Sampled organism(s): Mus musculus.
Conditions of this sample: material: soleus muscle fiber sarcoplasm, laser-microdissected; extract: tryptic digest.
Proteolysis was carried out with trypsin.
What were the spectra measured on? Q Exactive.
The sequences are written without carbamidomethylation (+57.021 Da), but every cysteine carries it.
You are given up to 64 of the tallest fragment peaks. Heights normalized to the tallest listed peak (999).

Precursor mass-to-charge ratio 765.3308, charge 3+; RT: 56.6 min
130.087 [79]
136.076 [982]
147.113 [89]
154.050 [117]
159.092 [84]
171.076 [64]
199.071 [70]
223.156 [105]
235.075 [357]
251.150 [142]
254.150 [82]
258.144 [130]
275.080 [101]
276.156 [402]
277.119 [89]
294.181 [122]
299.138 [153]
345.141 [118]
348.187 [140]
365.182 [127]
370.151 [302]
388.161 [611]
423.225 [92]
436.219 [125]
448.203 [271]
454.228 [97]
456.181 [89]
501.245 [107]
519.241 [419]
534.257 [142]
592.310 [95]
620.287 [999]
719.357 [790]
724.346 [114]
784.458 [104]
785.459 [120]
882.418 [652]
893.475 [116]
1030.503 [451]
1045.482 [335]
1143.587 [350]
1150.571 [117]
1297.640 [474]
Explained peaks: 147.113 y1, 276.156 y2, 448.203 y4, 519.241 y5, 620.287 y6, 719.357 y7, 882.418 y8, 1045.482 y9, 130.087 y1-17, 258.144 y2-18, 275.080 int. NC, 345.141 int. TAGD, 136.076 Y immonium
Match: INNCSLTDDSEYYVTAGDEK
Estimated probability: 90%
Modifications: only the fixed ones; Formula: C95H144N24O40S; Calculated monoisotopic mass: 2292.9692 Da; Matched intensity: 51%; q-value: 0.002; Protein: Myosin-binding protein C, slow-type (Mybpc1, A0A571BEN1); Residues: 298-317; Peptide ends: one end was not made by the enzyme; Residues whose order the peaks leave open: I1-E11, G17-D18